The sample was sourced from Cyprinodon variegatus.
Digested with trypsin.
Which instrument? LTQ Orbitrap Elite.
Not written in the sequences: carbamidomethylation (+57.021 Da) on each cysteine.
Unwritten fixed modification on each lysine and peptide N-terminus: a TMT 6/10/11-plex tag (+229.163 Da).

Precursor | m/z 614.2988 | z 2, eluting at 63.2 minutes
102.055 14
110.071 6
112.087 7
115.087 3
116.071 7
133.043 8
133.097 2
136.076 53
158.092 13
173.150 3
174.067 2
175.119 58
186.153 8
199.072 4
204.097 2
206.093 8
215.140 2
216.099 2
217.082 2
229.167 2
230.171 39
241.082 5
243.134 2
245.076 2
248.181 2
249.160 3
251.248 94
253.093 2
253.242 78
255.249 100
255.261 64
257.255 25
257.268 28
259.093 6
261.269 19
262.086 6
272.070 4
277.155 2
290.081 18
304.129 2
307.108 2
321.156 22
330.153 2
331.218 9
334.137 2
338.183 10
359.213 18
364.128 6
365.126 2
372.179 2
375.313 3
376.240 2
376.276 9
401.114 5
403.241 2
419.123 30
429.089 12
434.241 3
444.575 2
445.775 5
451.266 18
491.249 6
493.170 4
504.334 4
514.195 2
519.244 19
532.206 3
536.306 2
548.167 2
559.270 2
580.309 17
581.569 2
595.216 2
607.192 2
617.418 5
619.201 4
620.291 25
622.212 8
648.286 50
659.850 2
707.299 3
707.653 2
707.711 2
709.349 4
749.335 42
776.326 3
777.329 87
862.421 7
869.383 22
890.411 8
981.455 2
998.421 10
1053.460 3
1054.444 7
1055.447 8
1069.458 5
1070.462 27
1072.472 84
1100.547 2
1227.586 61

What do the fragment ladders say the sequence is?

The precursor's neutral mass is 1226.583 Da, given m/z 614.2988 and charge 2+.

y-ion series, C-terminus onward, starting at 19.018 (water plus a proton):
y1 175.119: +156.101 = R
y2 338.183: +163.064 = Y
y3 451.266: +113.083 = L/I
y4 580.309: +129.043 = E
y5 709.349: +129.040 = E
y6 869.383: +160.034 = C(+57.02)
Subtract the last y ion from the whole peptide (MH+): 358.21 = E with the terminal +229.16

The b-ion series, read from the N-terminus, with a start of 1.007 (one proton):
b1 359.213: +358.206 = E with the terminal +229.16
b2 519.244: +160.031 = C(+57.02)
b3 648.286: +129.042 = E
b4 777.329: +129.043 = E
b5 890.411: +113.082 = L/I
MH+ minus water minus the last b ion: 319.17 = a gap that could be R + Y

Match: ECEEIYR, calculated mass 1226.580 Da. These steps cannot tell L from I.

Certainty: 0.99
Matched peaks: 175.119: y1, 338.183: y2, 451.266: y3, 580.309: y4, 709.349: y5, 869.383: y6, 359.213: b1, 519.244: b2, 648.286: b3, 777.329: b4, 890.411: b5, 158.092: y1-NH3, 321.156: y2-NH3, 434.241: y3-NH3, 331.218: a1, 491.249: a2, 620.291: a3, 749.335: a4, 862.421: a5, 1227.586: precursor, 372.179: int. EEI, 401.114: int. CEE-H2O, 419.123: int. CEE, 532.206: int. CEEI, 102.055: Imm-E, 112.087: Imm-R-NH3, 133.043: Imm-C(cam), 136.076: Imm-Y, 230.171: intact tag